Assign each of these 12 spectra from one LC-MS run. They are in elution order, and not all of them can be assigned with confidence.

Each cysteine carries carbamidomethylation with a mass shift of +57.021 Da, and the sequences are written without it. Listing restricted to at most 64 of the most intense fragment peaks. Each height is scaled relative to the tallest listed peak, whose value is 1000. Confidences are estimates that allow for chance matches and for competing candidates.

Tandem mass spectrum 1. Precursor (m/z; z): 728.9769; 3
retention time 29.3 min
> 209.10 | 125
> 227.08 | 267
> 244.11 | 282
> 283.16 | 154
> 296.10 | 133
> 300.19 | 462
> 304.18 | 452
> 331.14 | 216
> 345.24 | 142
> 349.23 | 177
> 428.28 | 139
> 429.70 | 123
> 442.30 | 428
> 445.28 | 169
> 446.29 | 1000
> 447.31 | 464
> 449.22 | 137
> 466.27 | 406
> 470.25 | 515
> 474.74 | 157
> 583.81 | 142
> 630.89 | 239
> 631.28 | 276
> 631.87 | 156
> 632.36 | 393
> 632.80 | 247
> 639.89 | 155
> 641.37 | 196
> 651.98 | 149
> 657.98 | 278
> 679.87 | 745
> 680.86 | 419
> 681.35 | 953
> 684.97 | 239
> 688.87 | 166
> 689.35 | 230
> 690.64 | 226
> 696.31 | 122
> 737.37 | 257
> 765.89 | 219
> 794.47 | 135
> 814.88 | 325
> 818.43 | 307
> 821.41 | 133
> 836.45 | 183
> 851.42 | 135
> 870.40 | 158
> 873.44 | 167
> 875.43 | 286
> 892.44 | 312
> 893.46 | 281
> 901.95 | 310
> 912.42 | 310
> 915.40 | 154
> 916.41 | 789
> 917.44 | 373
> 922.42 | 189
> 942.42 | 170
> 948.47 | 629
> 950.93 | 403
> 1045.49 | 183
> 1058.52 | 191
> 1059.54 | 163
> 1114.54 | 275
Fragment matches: 737.37: y6, 851.42: y7 +N, 948.47: y8 +P, 474.74: y8^2, 244.11: b2 +WG, 331.14: b3 +S, 1114.54: y10-H3PO4, 814.88: y14-H3PO4^2, 922.42: y16-H3PO4^2, 950.93: y17-H3PO4^2, 875.43: b8-H3PO4, 696.31: precursor-H3PO4^3
Best hit: WGSQGNR[Label:13C(6)]T[Phospho]PS[Phospho]PNSNEQQK[Label:2H(4)], probability 85%
Mods: a heavy SILAC label on R7, phosphorylation on T8, phosphorylation on S10 and a SILAC label on K18
Calculated mass: 2183.9032 Da
Precursor mass error: +2.6 ppm
Share of listed intensity explained: 18%

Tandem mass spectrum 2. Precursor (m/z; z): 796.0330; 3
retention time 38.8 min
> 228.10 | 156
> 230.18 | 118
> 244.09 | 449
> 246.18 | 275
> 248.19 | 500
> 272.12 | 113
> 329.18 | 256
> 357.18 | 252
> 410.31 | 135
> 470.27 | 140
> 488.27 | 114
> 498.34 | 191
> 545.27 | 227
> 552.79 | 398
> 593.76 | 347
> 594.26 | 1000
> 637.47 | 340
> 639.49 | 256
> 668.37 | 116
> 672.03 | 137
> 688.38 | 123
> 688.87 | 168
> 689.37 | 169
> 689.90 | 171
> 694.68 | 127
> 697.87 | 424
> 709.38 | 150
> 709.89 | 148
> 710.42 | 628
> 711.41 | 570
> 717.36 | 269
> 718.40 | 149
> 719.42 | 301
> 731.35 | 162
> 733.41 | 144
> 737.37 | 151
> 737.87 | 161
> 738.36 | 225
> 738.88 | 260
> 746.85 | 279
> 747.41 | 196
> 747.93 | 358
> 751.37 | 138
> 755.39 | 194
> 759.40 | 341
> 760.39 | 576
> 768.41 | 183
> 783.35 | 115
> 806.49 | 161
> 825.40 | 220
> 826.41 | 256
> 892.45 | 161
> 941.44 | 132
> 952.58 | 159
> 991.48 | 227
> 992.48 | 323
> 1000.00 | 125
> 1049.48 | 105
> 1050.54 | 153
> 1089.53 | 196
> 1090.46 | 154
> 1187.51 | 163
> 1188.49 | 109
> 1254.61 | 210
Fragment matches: 498.34: y4, 941.44: y18^2, 892.45: y18-H3PO4^2, 1000.00: y21-H3PO4^2, 272.12: b3-H2O
Best hit: TSTGSASSSAAVAASS[Phospho]K[Label:2H(4)]EGS[Phospho]PLHK[Label:2H(4)], probability 25% / TSTGSASSSAAVAAS[Phospho]SK[Label:2H(4)]EGS[Phospho]PLHK[Label:2H(4)], probability 20% / TSTGSASSSAAVAAS[Phospho]S[Phospho]K[Label:2H(4)]EGSPLHK[Label:2H(4)], probability 5%
The doubt is over which residue is modified.

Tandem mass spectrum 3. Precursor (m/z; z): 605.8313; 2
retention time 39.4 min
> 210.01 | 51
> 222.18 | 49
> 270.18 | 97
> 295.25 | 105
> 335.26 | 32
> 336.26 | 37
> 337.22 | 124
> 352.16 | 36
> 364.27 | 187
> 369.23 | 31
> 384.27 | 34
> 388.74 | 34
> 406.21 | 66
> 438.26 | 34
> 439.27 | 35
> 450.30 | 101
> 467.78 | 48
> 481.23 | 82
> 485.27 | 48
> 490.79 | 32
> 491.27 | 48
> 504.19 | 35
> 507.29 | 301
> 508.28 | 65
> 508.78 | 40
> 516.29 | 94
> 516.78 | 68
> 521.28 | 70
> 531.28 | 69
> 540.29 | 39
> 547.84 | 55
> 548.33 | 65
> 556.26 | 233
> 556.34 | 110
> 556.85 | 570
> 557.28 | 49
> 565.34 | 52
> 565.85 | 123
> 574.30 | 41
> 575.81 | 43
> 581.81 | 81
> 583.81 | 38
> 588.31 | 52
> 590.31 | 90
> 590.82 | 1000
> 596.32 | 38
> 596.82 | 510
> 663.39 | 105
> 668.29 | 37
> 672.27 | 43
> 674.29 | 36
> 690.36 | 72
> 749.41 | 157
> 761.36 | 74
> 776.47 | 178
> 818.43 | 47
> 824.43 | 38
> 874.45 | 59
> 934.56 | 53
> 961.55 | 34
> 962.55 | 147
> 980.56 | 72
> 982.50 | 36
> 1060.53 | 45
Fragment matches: 337.22: y2 +WK[Label:2H(4)], 450.30: y3 +L, 749.41: y6 +PSD, 295.25: b2 +R[Label:13C(6)]K[Label:2H(4)], 761.36: b6, 874.45: b7 +L, 1060.53: b8 +W, 818.43: y7-H3PO4, 364.27: b3-H3PO4, 663.39: b6-H3PO4, 776.47: b7-H3PO4, 388.74: b7-H3PO4^2, 962.55: b8-H3PO4, 556.85: precursor-H3PO4^2
Best hit: R[Label:13C(6)]K[Label:2H(4)]S[Phospho]PSDLWK[Label:2H(4)], probability 99%
Mods: a heavy SILAC label on R1, a SILAC label on K2, phosphorylation on S3 and a SILAC label on K9
Calculated mass: 1209.6454 Da
Precursor mass error: +2.2 ppm
Share of listed intensity explained: 30%

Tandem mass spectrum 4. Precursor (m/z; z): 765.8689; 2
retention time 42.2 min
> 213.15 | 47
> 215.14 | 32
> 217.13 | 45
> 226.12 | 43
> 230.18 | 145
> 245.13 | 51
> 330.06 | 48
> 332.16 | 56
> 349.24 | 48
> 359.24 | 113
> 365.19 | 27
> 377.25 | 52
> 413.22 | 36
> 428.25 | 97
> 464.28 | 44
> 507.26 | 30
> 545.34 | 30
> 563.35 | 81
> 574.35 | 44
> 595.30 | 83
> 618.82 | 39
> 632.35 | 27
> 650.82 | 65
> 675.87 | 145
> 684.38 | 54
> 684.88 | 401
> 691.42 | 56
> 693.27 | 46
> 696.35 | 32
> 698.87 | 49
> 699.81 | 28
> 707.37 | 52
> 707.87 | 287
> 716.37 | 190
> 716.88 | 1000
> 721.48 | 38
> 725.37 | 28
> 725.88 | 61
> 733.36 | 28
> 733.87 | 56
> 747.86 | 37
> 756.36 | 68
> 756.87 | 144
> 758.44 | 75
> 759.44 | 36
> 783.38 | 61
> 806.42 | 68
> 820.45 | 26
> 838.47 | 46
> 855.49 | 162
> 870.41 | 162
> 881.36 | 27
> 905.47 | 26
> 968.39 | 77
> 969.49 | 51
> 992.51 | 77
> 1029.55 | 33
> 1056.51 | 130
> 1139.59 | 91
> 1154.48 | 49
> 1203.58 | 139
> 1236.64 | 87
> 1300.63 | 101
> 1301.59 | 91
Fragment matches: 693.27: y5, 881.36: y7 +ST, 968.39: y8 +S, 1154.48: y10 +SV, 699.81: y12^2 +PF, 230.18: b2 +K[Label:2H(4)]P, 377.25: b3 +F, 464.28: b4 +S, 563.35: b5 +V, 838.47: b8 +SST, 595.30: y5-H3PO4, 696.35: y6-H3PO4, 783.38: y7-H3PO4, 870.41: y8-H3PO4, 969.49: y9-H3PO4, 1056.51: y10-H3PO4, 1203.58: y11-H3PO4, 1300.63: y12-H3PO4, 650.82: y12-H3PO4^2, 213.15: b2-NH3, 359.24: b3-H2O, 545.34: b5-H2O, 820.45: b8-H2O, 716.88: precursor-H3PO4^2, 733.87: precursor-CH4SO^2, 756.87: precursor-H2O^2, 217.13: internal-PF-CO, 245.13: internal-PF, 332.16: internal-PFS
Best hit: K[Label:2H(4)]PFSVSSTPTM[Oxidation]S[Phospho]R[Label:13C(6)], probability 60% / K[Label:2H(4)]PFSVSSTPT[Phospho]M[Oxidation]SR[Label:13C(6)], probability 35%
The doubt is over which residue is modified.

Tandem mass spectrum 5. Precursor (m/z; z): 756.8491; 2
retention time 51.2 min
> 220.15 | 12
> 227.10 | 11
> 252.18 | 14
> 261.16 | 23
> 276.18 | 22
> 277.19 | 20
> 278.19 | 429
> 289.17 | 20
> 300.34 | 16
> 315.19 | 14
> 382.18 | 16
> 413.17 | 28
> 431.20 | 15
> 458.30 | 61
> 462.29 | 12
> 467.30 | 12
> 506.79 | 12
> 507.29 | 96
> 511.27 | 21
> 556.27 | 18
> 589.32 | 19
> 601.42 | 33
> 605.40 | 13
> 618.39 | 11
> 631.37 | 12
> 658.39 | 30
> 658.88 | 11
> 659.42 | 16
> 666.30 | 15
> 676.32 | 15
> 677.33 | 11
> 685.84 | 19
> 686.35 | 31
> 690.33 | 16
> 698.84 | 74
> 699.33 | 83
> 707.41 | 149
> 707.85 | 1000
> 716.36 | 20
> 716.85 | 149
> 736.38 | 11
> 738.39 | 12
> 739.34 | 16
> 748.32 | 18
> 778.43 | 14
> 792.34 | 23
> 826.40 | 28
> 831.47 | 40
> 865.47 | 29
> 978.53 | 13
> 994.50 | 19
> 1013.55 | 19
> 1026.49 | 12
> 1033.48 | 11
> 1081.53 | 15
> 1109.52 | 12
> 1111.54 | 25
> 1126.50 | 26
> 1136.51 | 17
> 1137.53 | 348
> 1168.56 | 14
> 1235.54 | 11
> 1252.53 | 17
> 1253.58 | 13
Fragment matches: -
Best hit: not identified

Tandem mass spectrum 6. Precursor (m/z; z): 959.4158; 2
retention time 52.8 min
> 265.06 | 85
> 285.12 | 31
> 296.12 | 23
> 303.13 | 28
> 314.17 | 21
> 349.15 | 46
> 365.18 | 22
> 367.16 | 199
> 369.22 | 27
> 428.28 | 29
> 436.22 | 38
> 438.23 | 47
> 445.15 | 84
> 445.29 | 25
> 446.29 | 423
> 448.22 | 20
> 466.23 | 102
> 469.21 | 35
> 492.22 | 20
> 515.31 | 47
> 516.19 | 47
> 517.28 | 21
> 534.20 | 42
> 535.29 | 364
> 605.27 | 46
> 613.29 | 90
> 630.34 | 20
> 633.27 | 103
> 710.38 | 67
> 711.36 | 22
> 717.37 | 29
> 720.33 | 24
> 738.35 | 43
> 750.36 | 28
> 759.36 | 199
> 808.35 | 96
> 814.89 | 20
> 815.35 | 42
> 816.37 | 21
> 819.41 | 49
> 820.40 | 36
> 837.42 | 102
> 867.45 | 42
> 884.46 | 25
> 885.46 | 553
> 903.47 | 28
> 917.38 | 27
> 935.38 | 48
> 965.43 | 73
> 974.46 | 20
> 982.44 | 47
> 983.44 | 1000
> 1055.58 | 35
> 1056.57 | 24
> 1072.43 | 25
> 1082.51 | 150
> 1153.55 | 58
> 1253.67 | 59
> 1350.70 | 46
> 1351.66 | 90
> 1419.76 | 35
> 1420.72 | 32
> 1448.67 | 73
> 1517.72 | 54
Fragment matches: 446.29: y4, 613.29: y5 +S[Phospho], 815.35: y7 +SD, 983.44: y9 +PA, 492.22: y9^2, 1082.51: y10 +V, 1153.55: y11 +A, 1351.66: y13 +PT, 808.35: y15^2 +PS[Phospho], 303.13: b3 +SSQ, 935.38: b9, 428.28: y4-H2O, 515.31: y5-H3PO4, 630.34: y6-H3PO4, 717.37: y7-H3PO4, 885.46: y9-H3PO4, 965.43: y9-H2O, 1055.58: y11-H3PO4, 1253.67: y13-H3PO4, 1517.72: y15-H3PO4, 759.36: y15-H3PO4^2, 285.12: b3-H2O, 469.21: b5-H3PO4, 738.35: b8-H3PO4, 837.42: b9-H3PO4, 917.38: b9-H2O, 265.06: internal-PS[Phospho], 369.22: internal-PTAV, 534.20: internal-PS[Phospho]PTA, 633.27: internal-PS[Phospho]PTAV
Best hit: SSQPS[Phospho]PTAVPASDS[Phospho]PPTK[Label:2H(4)], probability 99%
Mods: phosphorylation on S5, phosphorylation on S14 and a SILAC label on K18
Calculated mass: 1916.8108 Da
Precursor mass error: +3.3 ppm
Share of listed intensity explained: 67%

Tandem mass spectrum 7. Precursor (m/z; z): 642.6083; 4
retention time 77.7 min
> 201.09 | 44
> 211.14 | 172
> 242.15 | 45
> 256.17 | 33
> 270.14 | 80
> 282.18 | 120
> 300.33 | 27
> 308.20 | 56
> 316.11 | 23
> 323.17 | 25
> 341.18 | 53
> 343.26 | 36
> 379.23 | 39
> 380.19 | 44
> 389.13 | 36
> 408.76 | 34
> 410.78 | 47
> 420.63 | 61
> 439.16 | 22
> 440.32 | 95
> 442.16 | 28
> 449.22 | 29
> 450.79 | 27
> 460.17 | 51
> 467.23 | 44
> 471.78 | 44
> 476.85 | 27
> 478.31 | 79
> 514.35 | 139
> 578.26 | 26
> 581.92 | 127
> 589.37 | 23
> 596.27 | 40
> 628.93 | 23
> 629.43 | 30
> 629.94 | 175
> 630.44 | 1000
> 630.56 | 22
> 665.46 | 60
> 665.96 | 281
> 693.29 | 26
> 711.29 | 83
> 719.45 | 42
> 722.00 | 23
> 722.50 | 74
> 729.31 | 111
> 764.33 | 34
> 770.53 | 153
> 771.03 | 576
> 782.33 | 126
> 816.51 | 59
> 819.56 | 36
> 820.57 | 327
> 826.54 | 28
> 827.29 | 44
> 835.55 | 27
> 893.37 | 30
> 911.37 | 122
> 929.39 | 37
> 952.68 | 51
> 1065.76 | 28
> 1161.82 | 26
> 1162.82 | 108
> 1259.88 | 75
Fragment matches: 478.31: y4, 820.57: y7 +PIK[Label:2H(4)], 410.78: y7^2, 952.68: y8 +K[Label:2H(4)], 476.85: y8^2, 1065.76: y9 +I, 1162.82: y10 +P, 581.92: y10^2, 1259.88: y11 +P, 630.44: y11^2, 420.63: y11^3, 665.96: y12^2 +A, 722.50: y13^2 +L, 771.03: y14^2 +P, 514.35: y14^3, 835.55: y15^2 +E, 439.16: b4, 827.29: b8, 826.54: y15-H2O^2, 270.14: b3-H3PO4, 341.18: b4-H3PO4, 729.31: b8-H3PO4, 929.39: b10-H3PO4, 201.09: internal-AE, 211.14: internal-PL, 242.15: internal-IAG, 282.18: internal-PLA, 308.20: internal-PPI, 316.11: internal-EDA, 343.26: internal-PIK[Label:2H(4)], 379.23: internal-PLAP, 389.13: internal-GSED, 440.32: internal-PPIK[Label:2H(4)], 589.37: internal-PLAPPI
Best hit: SS[Phospho]IAGSEDAEPLAPPIK[Label:2H(4)]PIK[Label:2H(4)]PVTR[Label:13C(6)], probability 50% / S[Phospho]SIAGSEDAEPLAPPIK[Label:2H(4)]PIK[Label:2H(4)]PVTR[Label:13C(6)], probability 45%
The doubt is over which residue is modified.

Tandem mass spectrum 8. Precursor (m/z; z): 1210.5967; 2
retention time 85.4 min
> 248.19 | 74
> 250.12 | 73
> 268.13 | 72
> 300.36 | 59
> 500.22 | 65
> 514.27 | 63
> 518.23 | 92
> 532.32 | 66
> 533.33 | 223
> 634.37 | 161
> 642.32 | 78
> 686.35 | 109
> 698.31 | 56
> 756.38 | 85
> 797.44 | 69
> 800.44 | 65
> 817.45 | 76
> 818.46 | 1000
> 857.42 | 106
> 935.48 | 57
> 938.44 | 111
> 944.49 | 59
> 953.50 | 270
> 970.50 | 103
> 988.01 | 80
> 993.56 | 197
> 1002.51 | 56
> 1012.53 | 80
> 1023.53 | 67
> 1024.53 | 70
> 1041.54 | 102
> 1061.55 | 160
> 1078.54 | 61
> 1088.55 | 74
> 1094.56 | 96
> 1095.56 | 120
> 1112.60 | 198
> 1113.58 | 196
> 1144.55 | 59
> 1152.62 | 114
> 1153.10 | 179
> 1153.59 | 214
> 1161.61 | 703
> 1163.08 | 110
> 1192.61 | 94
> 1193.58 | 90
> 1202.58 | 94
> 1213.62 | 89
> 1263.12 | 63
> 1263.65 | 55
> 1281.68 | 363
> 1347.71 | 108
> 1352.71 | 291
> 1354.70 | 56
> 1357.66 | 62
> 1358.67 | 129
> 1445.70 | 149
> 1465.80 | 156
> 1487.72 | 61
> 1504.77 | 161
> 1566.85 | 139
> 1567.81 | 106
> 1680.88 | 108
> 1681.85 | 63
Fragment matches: 818.46: y8, 1012.53: y10 +GH, 1113.58: y11 +T, 1281.68: y13 +AP, 1352.71: y14 +A, 1465.80: y15 +L, 1566.85: y16 +T, 1680.88: y17 +N, 953.50: y19^2 +PQ, 800.44: y8-H2O, 1095.56: y11-H2O, 1192.61: y12-H2O, 1263.65: y13-H2O, 944.49: y19-H2O^2, 988.01: y20-H3PO4^2, 1061.55: y21-H3PO4^2, 514.27: b5-H3PO4, 642.32: b6-H3PO4, 756.38: b7-H3PO4, 857.42: b8-H3PO4, 970.50: b9-H3PO4, 1041.54: b10-H3PO4, 1504.77: b15-H3PO4, 1161.61: precursor-H3PO4^2
Best hit: SLFS[Phospho]PQNTLAAPTGHPPTSGVEK[Label:2H(4)], probability 95%
Mods: phosphorylation on S4 and a SILAC label on K23
Calculated mass: 2419.1723 Da
Precursor mass error: +2.7 ppm
Share of listed intensity explained: 54%

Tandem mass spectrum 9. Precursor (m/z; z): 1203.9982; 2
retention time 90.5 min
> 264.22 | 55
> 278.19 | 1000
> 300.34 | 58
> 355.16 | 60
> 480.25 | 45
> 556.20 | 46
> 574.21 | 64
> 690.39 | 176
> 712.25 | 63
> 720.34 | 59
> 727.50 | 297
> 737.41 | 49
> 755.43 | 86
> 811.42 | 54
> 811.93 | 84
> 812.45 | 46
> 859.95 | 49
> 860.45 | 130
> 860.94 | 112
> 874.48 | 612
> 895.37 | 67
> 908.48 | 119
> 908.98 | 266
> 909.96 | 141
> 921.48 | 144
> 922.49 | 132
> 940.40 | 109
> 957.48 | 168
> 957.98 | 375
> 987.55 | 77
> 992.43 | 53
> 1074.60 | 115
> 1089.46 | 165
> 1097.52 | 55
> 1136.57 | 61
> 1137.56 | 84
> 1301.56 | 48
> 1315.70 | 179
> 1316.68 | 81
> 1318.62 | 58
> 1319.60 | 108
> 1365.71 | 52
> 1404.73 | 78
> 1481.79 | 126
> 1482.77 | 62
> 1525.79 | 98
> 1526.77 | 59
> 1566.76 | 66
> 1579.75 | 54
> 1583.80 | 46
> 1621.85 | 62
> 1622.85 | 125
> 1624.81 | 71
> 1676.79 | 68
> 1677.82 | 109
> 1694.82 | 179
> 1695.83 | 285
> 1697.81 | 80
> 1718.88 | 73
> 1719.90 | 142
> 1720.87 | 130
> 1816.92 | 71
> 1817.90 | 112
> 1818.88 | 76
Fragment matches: 278.19: y2 +PR[Label:13C(6)], 480.25: y4 +SD, 690.39: y6 +PL, 874.48: y8 +PS, 987.55: y9 +L, 1074.60: y10 +S, 1315.70: y13 +PGS, 1579.75: y15 +PS[Phospho], 574.21: b7, 1481.79: y15-H3PO4, 556.20: b7-H2O
Best hit: ADGGTGDSS[Phospho]PS[Phospho]PGSSLPSPLSDPR[Label:13C(6)], probability 65% / ADGGTGDS[Phospho]SPS[Phospho]PGSSLPSPLSDPR[Label:13C(6)], probability 20%
The doubt is over which residue is modified.

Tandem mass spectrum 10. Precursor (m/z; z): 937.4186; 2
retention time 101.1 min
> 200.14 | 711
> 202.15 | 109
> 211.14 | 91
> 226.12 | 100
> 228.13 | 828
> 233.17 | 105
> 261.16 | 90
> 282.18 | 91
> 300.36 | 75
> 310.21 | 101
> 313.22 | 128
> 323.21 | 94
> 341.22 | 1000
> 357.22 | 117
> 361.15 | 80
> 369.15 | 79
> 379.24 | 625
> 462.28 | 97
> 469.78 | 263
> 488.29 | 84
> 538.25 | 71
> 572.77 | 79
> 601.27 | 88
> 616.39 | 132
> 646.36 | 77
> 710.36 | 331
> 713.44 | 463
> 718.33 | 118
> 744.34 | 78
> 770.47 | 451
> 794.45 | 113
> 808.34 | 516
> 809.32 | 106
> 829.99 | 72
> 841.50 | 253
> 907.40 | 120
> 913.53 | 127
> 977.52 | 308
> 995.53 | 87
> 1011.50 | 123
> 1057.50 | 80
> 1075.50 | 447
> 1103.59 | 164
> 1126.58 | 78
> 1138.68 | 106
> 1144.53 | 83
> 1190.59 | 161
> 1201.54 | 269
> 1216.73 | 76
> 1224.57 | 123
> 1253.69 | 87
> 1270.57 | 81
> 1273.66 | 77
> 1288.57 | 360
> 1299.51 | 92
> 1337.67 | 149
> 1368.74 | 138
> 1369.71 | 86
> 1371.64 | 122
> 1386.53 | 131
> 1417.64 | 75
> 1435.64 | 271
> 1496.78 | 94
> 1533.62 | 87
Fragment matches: 282.18: y2 +TR[Label:13C(6)], 379.24: y3 +P, 808.34: y6 +TM[Oxidation]T[Phospho], 907.40: y7 +V, 1075.50: y9 +PA, 538.25: y9^2, 1299.51: y11 +GS[Phospho], 1386.53: y12 +S, 1533.62: y13 +F, 228.13: b2 +NL, 341.22: b3 +L, 488.29: b4 +F, 462.28: y4-H3PO4, 710.36: y6-H3PO4, 744.34: y6-CH4SO, 977.52: y9-H3PO4, 1011.50: y9-CH4SO, 1057.50: y9-H2O, 1144.53: y10-H3PO4, 572.77: y10-H3PO4^2, 1201.54: y11-H3PO4, 601.27: y11-H3PO4^2, 1288.57: y12-H3PO4, 1435.64: y13-H3PO4, 718.33: y13-H3PO4^2, 323.21: b3-H2O, 200.14: a2, 313.22: a3, 233.17: internal-LF-CO, 261.16: internal-LF
Best hit: NLLFSGS[Phospho]PAVTM[Oxidation]T[Phospho]PTR[Label:13C(6)], probability 98%
Mods: phosphorylation on S7, oxidation on M12, phosphorylation on T13 and a heavy SILAC label on R16
Calculated mass: 1872.8189 Da
Precursor mass error: +2.0 ppm
Share of listed intensity explained: 62%

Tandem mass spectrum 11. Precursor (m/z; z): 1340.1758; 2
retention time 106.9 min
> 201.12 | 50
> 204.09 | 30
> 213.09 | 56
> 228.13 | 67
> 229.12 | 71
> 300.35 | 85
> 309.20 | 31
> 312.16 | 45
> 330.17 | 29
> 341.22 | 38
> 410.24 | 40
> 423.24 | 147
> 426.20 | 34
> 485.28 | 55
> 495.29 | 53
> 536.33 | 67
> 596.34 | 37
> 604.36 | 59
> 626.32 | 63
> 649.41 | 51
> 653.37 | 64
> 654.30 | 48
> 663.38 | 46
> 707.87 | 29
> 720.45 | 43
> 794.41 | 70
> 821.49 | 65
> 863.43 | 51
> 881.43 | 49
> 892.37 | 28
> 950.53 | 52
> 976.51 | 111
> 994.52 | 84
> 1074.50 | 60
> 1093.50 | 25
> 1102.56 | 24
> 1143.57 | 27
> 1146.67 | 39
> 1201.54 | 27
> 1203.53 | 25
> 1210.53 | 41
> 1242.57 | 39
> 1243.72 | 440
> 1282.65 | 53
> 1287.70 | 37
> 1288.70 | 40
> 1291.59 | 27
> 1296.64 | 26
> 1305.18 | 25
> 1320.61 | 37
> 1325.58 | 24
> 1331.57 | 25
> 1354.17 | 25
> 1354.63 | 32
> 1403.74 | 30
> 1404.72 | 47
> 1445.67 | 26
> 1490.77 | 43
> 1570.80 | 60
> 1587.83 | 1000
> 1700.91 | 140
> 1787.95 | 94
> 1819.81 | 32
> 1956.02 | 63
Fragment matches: 309.20: y2 +QR[Label:13C(6)], 423.24: y3 +N, 536.33: y4 +I, 649.41: y5 +L, 720.45: y6 +A, 821.49: y7 +T, 950.53: y8 +E, 1146.67: y10 +PV, 1243.72: y11 +P, 1403.74: y12 +C, 1490.77: y13 +S, 1587.83: y14 +P, 794.41: y14^2, 1700.91: y15 +L, 1787.95: y16 +S, 1956.02: y18 +PA, 228.13: b2 +VQ, 341.22: b3 +L, 892.37: b8, 1570.80: y14-NH3, 410.24: b4-H2O, 626.32: b6-H3PO4, 881.43: b9-H3PO4, 994.52: b10-H3PO4, 1074.50: b10-H2O, 201.12: internal-LS, 229.12: internal-VE, 312.16: internal-LSE-H2O, 330.17: internal-LSE
Best hit: VQLSES[Phospho]PASLPSCPPVETALINQR[Label:13C(6)], probability 65% / VQLS[Phospho]ESPASLPSCPPVETALINQR[Label:13C(6)], probability 25%
The doubt is over which residue is modified.

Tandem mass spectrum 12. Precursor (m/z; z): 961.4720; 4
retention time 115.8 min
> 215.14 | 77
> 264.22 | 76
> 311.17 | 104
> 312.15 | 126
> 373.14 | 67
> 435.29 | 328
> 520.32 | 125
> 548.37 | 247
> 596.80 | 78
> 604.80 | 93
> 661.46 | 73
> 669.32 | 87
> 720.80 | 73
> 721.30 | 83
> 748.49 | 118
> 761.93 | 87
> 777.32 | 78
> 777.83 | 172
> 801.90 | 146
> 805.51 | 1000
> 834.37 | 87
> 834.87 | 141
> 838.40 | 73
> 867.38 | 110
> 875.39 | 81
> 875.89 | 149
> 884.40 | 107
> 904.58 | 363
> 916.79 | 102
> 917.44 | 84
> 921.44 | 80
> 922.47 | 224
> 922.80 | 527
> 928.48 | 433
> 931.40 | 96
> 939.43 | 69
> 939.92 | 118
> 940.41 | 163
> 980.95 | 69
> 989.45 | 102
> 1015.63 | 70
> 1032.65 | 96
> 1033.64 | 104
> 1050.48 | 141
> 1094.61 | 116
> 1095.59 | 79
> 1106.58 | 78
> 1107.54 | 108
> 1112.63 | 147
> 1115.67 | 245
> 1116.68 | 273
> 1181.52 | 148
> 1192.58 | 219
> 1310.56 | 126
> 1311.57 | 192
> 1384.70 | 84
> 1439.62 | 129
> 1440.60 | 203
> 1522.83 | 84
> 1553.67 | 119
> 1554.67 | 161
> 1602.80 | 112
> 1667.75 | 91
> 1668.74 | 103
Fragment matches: -
Best hit: unassigned

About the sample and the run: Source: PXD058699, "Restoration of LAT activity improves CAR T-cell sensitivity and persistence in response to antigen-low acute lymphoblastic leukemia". The sample material stems from Homo sapiens. Experimental condition: strain: Jurkat (CD22BBz CAR clone) co-incubated with NALM6; material: cells; time: 15 min co-incubation; extract: phosphopeptides (TiO2 and Fe-NTA enrichment); fraction: high pH fraction 11. Proteolytic enzyme: trypsin. MS/MS on Q Exactive HF-X, fragmentation by HCD.